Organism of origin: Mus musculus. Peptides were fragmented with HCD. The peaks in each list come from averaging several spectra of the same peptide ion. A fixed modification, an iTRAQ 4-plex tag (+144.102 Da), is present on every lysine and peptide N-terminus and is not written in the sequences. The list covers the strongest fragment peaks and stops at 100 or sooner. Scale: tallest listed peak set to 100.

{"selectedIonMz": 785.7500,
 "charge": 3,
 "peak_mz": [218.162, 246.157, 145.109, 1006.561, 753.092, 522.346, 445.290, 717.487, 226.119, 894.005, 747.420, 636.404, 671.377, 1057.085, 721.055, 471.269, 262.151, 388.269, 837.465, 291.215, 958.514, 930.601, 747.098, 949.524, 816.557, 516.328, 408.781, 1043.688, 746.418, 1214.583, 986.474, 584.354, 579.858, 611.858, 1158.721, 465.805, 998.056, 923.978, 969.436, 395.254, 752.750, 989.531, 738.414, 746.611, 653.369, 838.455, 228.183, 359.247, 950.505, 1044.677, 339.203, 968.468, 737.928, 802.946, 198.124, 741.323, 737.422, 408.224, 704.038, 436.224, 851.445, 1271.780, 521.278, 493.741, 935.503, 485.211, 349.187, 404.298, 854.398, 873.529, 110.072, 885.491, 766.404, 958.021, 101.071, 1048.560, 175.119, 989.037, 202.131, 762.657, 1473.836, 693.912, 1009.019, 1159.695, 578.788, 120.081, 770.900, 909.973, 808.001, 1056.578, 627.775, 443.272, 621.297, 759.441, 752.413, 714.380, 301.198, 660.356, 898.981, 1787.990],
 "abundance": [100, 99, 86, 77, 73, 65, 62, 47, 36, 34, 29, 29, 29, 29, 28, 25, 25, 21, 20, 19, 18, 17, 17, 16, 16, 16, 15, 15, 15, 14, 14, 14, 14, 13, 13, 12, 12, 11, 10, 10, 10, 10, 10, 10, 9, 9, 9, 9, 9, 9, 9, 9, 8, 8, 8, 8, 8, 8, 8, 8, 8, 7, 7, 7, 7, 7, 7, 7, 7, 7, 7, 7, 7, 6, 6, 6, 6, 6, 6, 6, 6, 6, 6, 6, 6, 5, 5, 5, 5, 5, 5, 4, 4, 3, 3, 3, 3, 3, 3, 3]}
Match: TPQIS(ph)MSDIDLNVKGPK
Posterior probability: 80%
Other candidates: TPQISMS(ph)DIDLNVKGPK (15%)
Peaks accounted for, taking the likeliest candidate: 218.16 (a1) | 246.16 (b1) | 145.11 (intact tag) | 1006.56 (y16-H3PO4++) | 753.09 (precursor-H3PO4+++) | 522.35 (y7++) | 445.29 (y3) | 717.49 (y4) | 226.12 (internal PQ) | 894.01 (y14-H3PO4++) | 636.40 (y9++) | 471.27 (b3) | 388.27 (y2) | 837.47 (y13-H3PO4++) | 291.22 (y1) | 930.60 (y6) | 816.56 (y5) | 408.78 (y5++) | 1043.69 (y7) | 1214.58 (b10-H3PO4) | 986.47 (b8-H3PO4) | 584.35 (b4) | 579.86 (y8++) | 1158.72 (y8) | 465.81 (y6++) | 969.44 (b7) | 653.37 (b5-H3PO4) | 359.25 (y4++) | 1044.68 (y7 isotope) | 339.20 (internal PQI) | 737.93 (y11++ isotope) | 802.95 (y12++) | 198.12 (internal PQ-CO) | 737.42 (y11++) | 704.04 (y16+++) | 1271.78 (y9) | 935.50 (b15-H3PO4++) | 958.02 (y15-H3PO4++) | 101.07 (immonium Q) | 693.91 (y10++) | 443.27 (a3)